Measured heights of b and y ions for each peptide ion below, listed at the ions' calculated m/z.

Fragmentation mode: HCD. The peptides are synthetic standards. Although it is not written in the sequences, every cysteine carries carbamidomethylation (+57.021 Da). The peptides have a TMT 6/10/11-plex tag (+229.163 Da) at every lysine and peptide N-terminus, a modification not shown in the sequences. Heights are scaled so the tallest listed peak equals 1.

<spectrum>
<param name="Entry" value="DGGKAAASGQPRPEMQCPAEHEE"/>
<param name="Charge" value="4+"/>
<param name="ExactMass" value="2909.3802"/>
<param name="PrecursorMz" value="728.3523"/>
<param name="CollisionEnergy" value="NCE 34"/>
<mz_values>148.06 277.10 345.20 408.75 414.16 444.27 479.79 515.31 518.96 543.20 558.82 587.34 594.33 638.01 651.36 680.69 711.29 734.04 766.39 777.94 790.07 818.06 833.08 856.07 878.77 890.99 956.51 1020.54 1100.55 1130.42 1184.60</mz_values>
<intensity_values>0.030 0.050 0.090 0.030 0.470 0.020 0.070 0.100 0.070 0.070 0.060 0.080 0.170 0.170 0.220 0.390 0.100 0.990 0.100 0.030 0.720 0.030 1.000 0.020 0.030 0.040 0.030 0.050 0.080 0.020 0.020</intensity_values>
<ion>"y1" "y2" "b1" "b4^2" "y3" "b5^2" "b6^2" "b7^2" "b12^3" "y4" "b8^2" "b9^2" "b14^3" "b15^3" "b10^2" "b16^3" "y6" "b17^3" "b18^3" "b12^2" "b19^3" "y20^3" "b20^3" "y22^3" "b21^3" "b14^2" "b15^2" "b16^2" "b17^2" "y9" "b19^2"</ion>
</spectrum>

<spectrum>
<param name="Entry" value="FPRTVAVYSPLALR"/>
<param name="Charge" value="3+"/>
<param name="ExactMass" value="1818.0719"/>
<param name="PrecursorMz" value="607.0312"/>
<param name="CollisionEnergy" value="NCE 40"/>
<mz_values>175.12 285.19 288.20 315.70 359.24 366.22 377.24 415.76 451.28 472.32 474.29 500.81 569.38 582.34 595.35 625.86 656.41 673.40 674.38 721.93 730.93 731.44 766.45 819.47 822.99 830.51 901.55 918.54 989.58 1000.61 1088.65 1163.68 1189.69 1250.71 1347.76 1460.85</mz_values>
<intensity_values>1.000 0.152 0.076 0.240 0.139 0.063 0.418 0.076 0.240 0.127 0.025 0.342 0.519 0.367 0.013 0.937 0.456 0.025 0.190 0.228 0.329 0.253 0.152 0.684 0.101 0.038 0.089 0.304 0.380 0.114 0.152 0.051 0.203 0.139 0.013 0.025</intensity_values>
<ion>"y1" "y5^2" "y2" "b3^2" "y3" "b4^2" "b1" "b5^2" "b6^2" "y4" "b2" "b7^2" "y5" "b8^2" "y11^2" "b9^2" "y6" "y12^2" "b10^2" "y13^2" "b11^2" "b4" "b12^2" "y7" "b13^2" "b5" "b6" "y8" "y9" "b7" "y10" "b8" "y11" "b9" "b10" "b11"</ion>
</spectrum>

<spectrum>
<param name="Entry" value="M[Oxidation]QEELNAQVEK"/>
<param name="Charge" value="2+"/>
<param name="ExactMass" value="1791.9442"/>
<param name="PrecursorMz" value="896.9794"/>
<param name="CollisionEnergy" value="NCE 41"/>
<mz_values>376.28 377.21 505.32 604.39 634.31 732.45 763.35 803.48 876.43 917.53 990.48 1030.61 1061.51 1159.65 1189.57 1288.69 1416.75</mz_values>
<intensity_values>1.000 0.130 0.690 0.520 0.060 0.270 0.110 0.330 0.040 0.290 0.050 0.160 0.030 0.090 0.020 0.060 0.050</intensity_values>
<ion>"y1" "b1" "y2" "y3" "b3" "y4" "b4" "y5" "b5" "y6" "b6" "y7" "b7" "y8" "b8" "y9" "y10"</ion>
</spectrum>

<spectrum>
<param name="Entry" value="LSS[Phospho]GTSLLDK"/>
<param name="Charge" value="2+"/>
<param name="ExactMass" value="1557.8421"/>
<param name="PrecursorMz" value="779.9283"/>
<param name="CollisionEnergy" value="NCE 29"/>
<mz_values>343.25 376.28 430.29 491.30 597.28 604.39 717.47 755.35 804.50 842.39 905.55 962.57 1129.57 1183.58</mz_values>
<intensity_values>0.440 1.000 0.140 0.160 0.020 0.130 0.100 0.020 0.110 0.020 0.030 0.260 0.030 0.110</intensity_values>
<ion>"b1" "y1" "b2" "y2" "b3" "y3" "y4" "b5" "y5" "b6" "y6" "y7" "y8" "b9"</ion>
</spectrum>

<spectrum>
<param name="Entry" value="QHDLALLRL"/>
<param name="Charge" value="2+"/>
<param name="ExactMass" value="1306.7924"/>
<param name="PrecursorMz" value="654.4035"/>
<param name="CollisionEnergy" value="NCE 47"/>
<mz_values>132.10 288.20 358.23 362.20 397.72 401.29 495.29 514.37 585.41 610.31 698.49 723.40 794.44 813.52 907.52 950.58</mz_values>
<intensity_values>0.020 0.224 0.714 0.571 0.327 0.143 0.184 0.041 0.694 1.000 0.347 0.286 0.306 0.082 0.041 0.061</intensity_values>
<ion>"y1" "y2" "b1" "b4^2" "b5^2" "y3" "b2" "y4" "y5" "b3" "y6" "b4" "b5" "y7" "b6" "y8"</ion>
</spectrum>

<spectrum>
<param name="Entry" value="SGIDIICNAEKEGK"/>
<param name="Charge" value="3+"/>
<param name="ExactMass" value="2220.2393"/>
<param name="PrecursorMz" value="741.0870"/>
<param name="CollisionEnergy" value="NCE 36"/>
<mz_values>317.20 374.22 376.28 433.30 460.30 487.31 524.82 560.34 562.34 602.33 617.36 697.38 715.42 753.92 810.46 828.50 830.46 867.98 894.98 919.60 923.49 924.52 953.03 988.53 1048.64 1102.58 1119.68 1173.61 1233.72 1302.66 1393.75 1506.84 1734.95</mz_values>
<intensity_values>0.170 0.150 0.120 0.390 0.370 0.180 0.120 0.150 0.240 1.000 0.120 0.240 0.440 0.200 0.460 0.300 0.130 0.220 0.190 0.130 0.050 0.060 0.170 0.120 0.110 0.080 0.070 0.080 0.080 0.120 0.150 0.060 0.010</intensity_values>
<ion>"b1" "b2" "y1" "y2" "y4^2" "b3" "y5^2" "y6^2" "y3" "b4" "y7^2" "y8^2" "b5" "y9^2" "y10^2" "b6" "b11^2" "y11^2" "b12^2" "y4" "b13^2" "y12^2" "y13^2" "b7" "y5" "b8" "y6" "b9" "y7" "b10" "y8" "y9" "y11"</ion>
</spectrum>

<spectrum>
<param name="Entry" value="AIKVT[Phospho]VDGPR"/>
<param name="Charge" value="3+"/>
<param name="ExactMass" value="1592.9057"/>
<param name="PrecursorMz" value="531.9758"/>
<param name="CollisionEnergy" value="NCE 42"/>
<mz_values>175.12 272.17 301.21 329.19 386.28 414.29 435.81 444.22 543.29</mz_values>
<intensity_values>0.190 0.030 0.110 1.000 0.130 0.060 0.060 0.020 0.030</intensity_values>
<ion>"y1" "y2" "b1" "y3" "b3^2" "b2" "b4^2" "y4" "y5"</ion>
</spectrum>

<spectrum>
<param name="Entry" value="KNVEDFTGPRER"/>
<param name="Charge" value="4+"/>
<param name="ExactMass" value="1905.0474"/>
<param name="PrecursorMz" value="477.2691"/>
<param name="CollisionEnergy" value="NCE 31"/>
<mz_values>175.12 279.16 294.22 307.67 351.24 358.20 400.77 431.73 465.29 489.24 522.81 534.97 553.76 577.99 596.34 603.30 614.34 646.87 660.32 675.38</mz_values>
<intensity_values>0.090 0.010 0.060 0.020 0.040 0.020 0.080 0.740 0.110 0.060 1.000 0.020 0.020 0.130 0.140 0.040 0.010 0.030 0.050 0.020</intensity_values>
<ion>"y1" "y4^2" "b1^2" "y5^2" "b2^2" "y6^2" "b3^2" "y7^2" "b4^2" "y8^2" "b5^2" "b10^3" "y9^2" "b11^3" "b6^2" "y10^2" "y5" "b7^2" "y11^2" "b8^2"</ion>
</spectrum>

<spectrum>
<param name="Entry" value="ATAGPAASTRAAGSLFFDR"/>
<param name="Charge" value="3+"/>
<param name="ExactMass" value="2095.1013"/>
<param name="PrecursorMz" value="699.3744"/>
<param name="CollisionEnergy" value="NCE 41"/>
<mz_values>175.12 290.15 301.21 402.26 437.21 473.29 530.31 557.31 570.30 584.28 620.83 627.37 628.35 656.86 664.34 697.37 698.40 699.86 700.38 756.92 769.44 783.90 784.40 812.42 830.45 841.42 847.93 856.47 898.46 903.99 912.46 957.52 961.50 983.49 1184.66</mz_values>
<intensity_values>1.000 0.060 0.210 0.180 0.050 0.140 0.520 0.050 0.020 0.060 0.020 0.020 0.020 0.040 0.020 0.040 0.230 0.020 0.220 0.150 0.110 0.030 0.060 0.050 0.080 0.110 0.050 0.050 0.060 0.010 0.130 0.010 0.090 0.160 0.010</intensity_values>
<ion>"y1" "y2" "b1" "b2" "y3" "b3" "b4" "b10^2" "y10^2" "y4" "y11^2" "b5" "b12^2" "b13^2" "y12^2" "y5" "b6" "y13^2" "b14^2" "b15^2" "b7" "y15^2" "y6" "y16^2" "b16^2" "y7" "y17^2" "b8" "y18^2" "b17^2" "y8" "b9" "b18^2" "y9" "b11"</ion>
</spectrum>

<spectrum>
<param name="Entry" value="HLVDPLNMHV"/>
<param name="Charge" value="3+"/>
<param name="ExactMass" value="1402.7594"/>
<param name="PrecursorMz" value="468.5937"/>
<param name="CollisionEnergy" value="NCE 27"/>
<mz_values>184.12 240.66 255.15 290.19 347.71 355.69 367.23 386.19 396.23 413.20 452.78 480.31 500.23 509.80 575.32 579.38 613.31 694.41 710.37 791.46 825.39 924.46</mz_values>
<intensity_values>0.030 0.140 0.180 0.120 1.000 0.480 0.620 0.060 0.090 0.070 0.040 0.610 0.160 0.150 0.040 0.140 0.110 0.330 0.530 0.010 0.240 0.020</intensity_values>
<ion>"b1^2" "b2^2" "y2" "b3^2" "b4^2" "y6^2" "b1" "y3" "b5^2" "y7^2" "b6^2" "b2" "y4" "b7^2" "b8^2" "b3" "y5" "b4" "y6" "b5" "y7" "y8"</ion>
</spectrum>

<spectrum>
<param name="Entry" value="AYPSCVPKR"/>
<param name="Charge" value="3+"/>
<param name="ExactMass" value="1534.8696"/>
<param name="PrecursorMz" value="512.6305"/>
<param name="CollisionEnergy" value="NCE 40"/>
<mz_values>175.12 301.21 315.22 364.75 464.27 536.81 618.34 648.36 808.39 888.53 907.45 975.56 1072.61</mz_values>
<intensity_values>1.000 0.380 0.050 0.050 0.670 0.590 0.220 0.210 0.190 0.050 0.070 0.070 0.260</intensity_values>
<ion>"y1" "b1" "y3^2" "y4^2" "b2" "y7^2" "y8^2" "b4" "b5" "y5" "b6" "y6" "y7"</ion>
</spectrum>